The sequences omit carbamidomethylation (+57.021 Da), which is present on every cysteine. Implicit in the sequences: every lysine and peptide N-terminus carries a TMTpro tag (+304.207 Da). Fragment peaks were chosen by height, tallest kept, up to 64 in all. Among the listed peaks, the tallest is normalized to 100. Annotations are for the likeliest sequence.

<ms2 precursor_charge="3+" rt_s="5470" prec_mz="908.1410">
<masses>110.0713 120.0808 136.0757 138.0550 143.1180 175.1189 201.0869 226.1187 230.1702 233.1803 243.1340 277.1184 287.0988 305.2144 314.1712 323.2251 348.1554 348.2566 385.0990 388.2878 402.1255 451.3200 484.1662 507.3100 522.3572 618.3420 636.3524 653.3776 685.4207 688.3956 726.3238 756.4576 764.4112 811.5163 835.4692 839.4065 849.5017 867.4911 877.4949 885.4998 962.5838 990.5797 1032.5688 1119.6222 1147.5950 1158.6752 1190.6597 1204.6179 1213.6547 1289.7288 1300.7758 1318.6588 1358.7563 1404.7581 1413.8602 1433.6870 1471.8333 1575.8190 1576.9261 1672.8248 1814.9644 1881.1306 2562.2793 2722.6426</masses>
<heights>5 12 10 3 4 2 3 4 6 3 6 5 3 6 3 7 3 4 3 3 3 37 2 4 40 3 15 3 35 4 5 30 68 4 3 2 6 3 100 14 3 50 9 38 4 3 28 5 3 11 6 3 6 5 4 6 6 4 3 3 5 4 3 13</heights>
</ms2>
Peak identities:
451.3200	y1 +K
522.3572	y2 +A
685.4207	y3 +Y
756.4576	y4 +A
885.4998	y5 +E
1032.5688	y6 +F
1147.5950	y7 +D
1204.6179	y8 +G
1318.6588	y9 +N
1433.6870	y10 +N[+0.9840]
507.3100	b2 +TT
636.3524	b3 +E
764.4112	b4 +Q
877.4949	b5 +L
990.5797	b6 +I
1119.6222	b7 +E
1190.6597	b8 +A
1289.7288	b9 +V
1404.7581	b10 +N[+0.9840]
1575.8190	b12 +NG
867.4911	y5-18
618.3420	b3-18
1672.8248	b13-18
849.5017	a5
962.5838	a6
201.0869	int(EA)
243.1340	int(IE)
277.1184	int(FE)
287.0988	int(N[+0.9840]NG)
314.1712	int(IEA)
348.1554	int(FEA)
402.1255	int(N[+0.9840]NGD)
120.0808	imm F
136.0757	imm Y
305.2144	tag ion
Assignment: TTEQLIEAVN[+0.9840]NGDFEAYAK - 95%
Chemical formula: C108[13C]14H190N24[15N]4O41; Intensity explained: 83%; Bonds covered: 17 of 18; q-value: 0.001; Species: Rattus norvegicus; Measured neutral mass: 2721.401 Da; Order not shown by the fragments: T1-T2

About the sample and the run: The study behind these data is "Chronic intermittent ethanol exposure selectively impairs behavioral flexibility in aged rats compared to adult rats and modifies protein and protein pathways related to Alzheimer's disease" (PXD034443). Organism: Rattus norvegicus. Conditions of this sample: material: hippocampus; time: young adult (8 weeks old at start); tmt mix: ethanol gavage and water gavage rats; fraction: 16. Enzymatic digestion was performed using trypsin. Spectra from Q Exactive HF.